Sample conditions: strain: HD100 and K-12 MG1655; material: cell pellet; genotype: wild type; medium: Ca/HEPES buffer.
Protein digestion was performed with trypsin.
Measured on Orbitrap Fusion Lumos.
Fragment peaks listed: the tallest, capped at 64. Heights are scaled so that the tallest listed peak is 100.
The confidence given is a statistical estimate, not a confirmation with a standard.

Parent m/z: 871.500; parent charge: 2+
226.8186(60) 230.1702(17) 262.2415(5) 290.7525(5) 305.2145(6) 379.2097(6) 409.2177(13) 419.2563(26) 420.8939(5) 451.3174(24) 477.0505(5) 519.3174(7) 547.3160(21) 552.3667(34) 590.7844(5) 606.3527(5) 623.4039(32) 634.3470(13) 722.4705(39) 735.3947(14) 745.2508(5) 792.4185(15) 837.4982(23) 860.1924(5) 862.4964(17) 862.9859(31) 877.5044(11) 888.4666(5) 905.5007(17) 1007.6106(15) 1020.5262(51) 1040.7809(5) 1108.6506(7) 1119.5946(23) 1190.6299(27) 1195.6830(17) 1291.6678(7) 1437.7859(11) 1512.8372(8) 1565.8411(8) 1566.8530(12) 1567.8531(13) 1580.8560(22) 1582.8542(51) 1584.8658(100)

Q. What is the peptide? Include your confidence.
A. {"(+304.21)-NQSTGIDVATK(+304.21)": 0.99}

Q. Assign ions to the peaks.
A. y(1) at 451.3174, y(2) at 552.3667, y(3) at 623.4039, y(4) at 722.4705, y(5) at 837.4982, y(7) at 1007.6106, y(8) at 1108.6506, y(9) at 1195.6830, b(1) at 419.2563, b(2) at 547.3160, b(3) at 634.3470, b(4) at 735.3947, b(5) at 792.4185, b(6) at 905.5007, b(7) at 1020.5262, b(8) at 1119.5946, b(9) at 1190.6299, b(10) at 1291.6678, b(6)-NH3 at 888.4666, a(2) at 519.3174, a(3) at 606.3527, a(6) at 877.5044, precursor-H2O++ at 862.4964, precursor-NH3++ at 862.9859, intact tag at 305.2145

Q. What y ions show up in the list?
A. y1, y2, y3, y4, y5, y7, y8 and y9.